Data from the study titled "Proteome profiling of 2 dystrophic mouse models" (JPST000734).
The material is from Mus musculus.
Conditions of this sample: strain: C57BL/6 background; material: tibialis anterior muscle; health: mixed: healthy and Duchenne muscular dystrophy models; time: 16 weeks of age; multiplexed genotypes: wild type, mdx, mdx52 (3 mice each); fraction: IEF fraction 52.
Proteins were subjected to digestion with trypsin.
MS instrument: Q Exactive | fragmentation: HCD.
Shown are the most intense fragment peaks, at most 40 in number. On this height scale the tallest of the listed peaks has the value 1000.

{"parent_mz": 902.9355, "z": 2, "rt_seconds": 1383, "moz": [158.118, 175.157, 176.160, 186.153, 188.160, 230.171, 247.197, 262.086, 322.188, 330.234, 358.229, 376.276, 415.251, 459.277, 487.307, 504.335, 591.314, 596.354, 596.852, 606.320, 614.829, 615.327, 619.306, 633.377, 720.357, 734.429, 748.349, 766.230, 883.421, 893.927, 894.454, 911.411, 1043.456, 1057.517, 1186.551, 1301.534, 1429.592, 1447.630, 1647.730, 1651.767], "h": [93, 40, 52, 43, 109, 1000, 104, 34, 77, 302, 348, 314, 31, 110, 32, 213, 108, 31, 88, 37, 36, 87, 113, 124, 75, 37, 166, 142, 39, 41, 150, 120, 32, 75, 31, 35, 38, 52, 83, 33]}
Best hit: [TMT6plex]-QTC[Carbamidomethyl]EYC[Carbamidomethyl]TEQK[TMT6plex]
P(correct): 99%
Calculated mass: 1803.8537 Da | Precursor mass error: +1.5 ppm | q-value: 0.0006 | Source protein: Cytosolic phospholipase A2 epsilon (Pla2g4e, Q50L42) | Organism: Mus musculus | Stretches of unproven order: none
Peak labels:
cleaved tag 230.171
b1 358.229
y1 376.276
a1 330.234
y2 504.335
b4 748.349
y5 894.454
y3 633.377
b5 911.411
b3 619.306
b2 459.277
a3 591.314
a4 720.357
y6 1057.517
y9 1447.630
p-H2O++ 893.927
a5 883.421
b9 1429.592
y4 734.429
b8 1301.534
int. TC[Carbamidomethyl] 262.086
y2-NH3 487.307
y7 1186.551